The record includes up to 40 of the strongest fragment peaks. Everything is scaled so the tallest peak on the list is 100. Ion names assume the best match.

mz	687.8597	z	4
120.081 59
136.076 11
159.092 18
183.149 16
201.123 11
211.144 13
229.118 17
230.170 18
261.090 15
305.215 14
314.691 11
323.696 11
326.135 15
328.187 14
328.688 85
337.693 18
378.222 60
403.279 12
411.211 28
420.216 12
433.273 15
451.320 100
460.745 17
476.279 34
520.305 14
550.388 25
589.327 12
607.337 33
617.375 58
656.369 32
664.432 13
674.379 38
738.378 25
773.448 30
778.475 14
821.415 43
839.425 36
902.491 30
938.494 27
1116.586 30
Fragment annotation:
  451.320 y1
  550.388 y2
  664.432 y3
  778.475 y4
  433.273 b1
  520.305 b2
  607.337 b3
  738.378 b4
  839.425 b5
  938.494 b6
  589.327 b3-H2O
  821.415 b5-H2O
  120.081 imm(F)
  305.215 whole tag
Plausible peptides:
  [TMTpro]-QSSMTVMEAQESPLFNNVK[TMTpro]	very high
Modifications: a TMTpro tag on the N-terminus and a TMTpro tag on K19
Molecular formula: C106[13C]14H196N26[15N]4O38S2
Calculated mass: 2747.4119 Da
Matched intensity: 40%
Bond coverage: 10 of 18
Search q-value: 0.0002
Organism: Homo sapiens
Observed mass: 2747.410 Da
Stretches of unproven order: M7-F15

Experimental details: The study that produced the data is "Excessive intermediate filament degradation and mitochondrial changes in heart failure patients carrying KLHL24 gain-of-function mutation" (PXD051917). The sample material stems from Homo sapiens. Cardiomyocytes were lysed in SDS, reduced, alkylated, digested with trypsin, labelled with TMTpro, pooled and split into 20 high-pH fractions. FFPE heart tissue was digested label-free. Both were run on nanoLC C18 with Orbitrap Exploris 480 DDA. Proteins were digested with trypsin. MS2 spectra: HCD, acquired on Orbitrap Exploris 480.